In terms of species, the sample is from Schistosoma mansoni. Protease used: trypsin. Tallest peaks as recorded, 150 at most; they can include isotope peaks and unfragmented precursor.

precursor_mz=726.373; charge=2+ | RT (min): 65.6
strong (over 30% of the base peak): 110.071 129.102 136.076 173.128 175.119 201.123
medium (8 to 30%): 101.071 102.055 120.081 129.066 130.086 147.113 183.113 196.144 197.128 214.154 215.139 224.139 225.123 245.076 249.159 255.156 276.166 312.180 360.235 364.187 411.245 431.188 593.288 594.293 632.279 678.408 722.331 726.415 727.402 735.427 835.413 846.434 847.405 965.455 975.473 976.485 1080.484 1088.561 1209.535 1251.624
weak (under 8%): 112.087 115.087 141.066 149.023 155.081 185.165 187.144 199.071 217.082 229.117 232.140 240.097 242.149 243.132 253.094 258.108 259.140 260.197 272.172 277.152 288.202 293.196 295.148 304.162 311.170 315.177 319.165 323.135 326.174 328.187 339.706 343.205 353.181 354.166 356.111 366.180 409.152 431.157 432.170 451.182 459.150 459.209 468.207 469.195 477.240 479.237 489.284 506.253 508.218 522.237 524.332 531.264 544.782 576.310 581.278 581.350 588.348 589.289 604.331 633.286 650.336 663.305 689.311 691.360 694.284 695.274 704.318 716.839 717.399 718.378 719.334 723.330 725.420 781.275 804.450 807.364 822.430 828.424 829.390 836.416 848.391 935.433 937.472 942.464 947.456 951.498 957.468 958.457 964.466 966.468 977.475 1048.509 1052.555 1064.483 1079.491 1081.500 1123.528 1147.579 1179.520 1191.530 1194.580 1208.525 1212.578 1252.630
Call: SLYIEEEVEGRK (secure)
Modified residues: none
Formula: C63H102N16O23
Calculated mass: 1450.7304 Da
Intensity explained: 33%
Source protein: LTD domain-containing protein (A0A5K4FFR4)
Position in protein: 241-252
Protein's organism: Schistosoma mansoni
Order not shown by the fragments: S1-L2, G10-R11
Marked peaks: immonium E (102.055); immonium R-NH3 (112.087); y1-H2O (129.102); y1-NH3 (130.086); immonium Y (136.076); y1 (147.113); a2 (173.128); b2-H2O (183.113); b2 (201.123); y3-NH3 (343.205); y3 (360.235); b3 (364.187); y8-H2O^2 (479.237); y4 (489.284); y9^2 (544.782); y5 (588.348); y6 (717.399); y7-H2O (828.424); y7 (846.434); y8-H2O (957.468); y8-NH3 (958.457); y8 (975.473); y8 13C (976.485); y9 (1088.561); y10 (1251.624); y10 13C (1252.630)
Looks chimeric with: QLEDELESTETR [z=2] - y1 (175.119); b2 (242.149); y2 (276.166); y5 (593.288); y6 (722.331); y7 (835.413); y8 (964.466); y9 (1079.491); y10 (1208.525)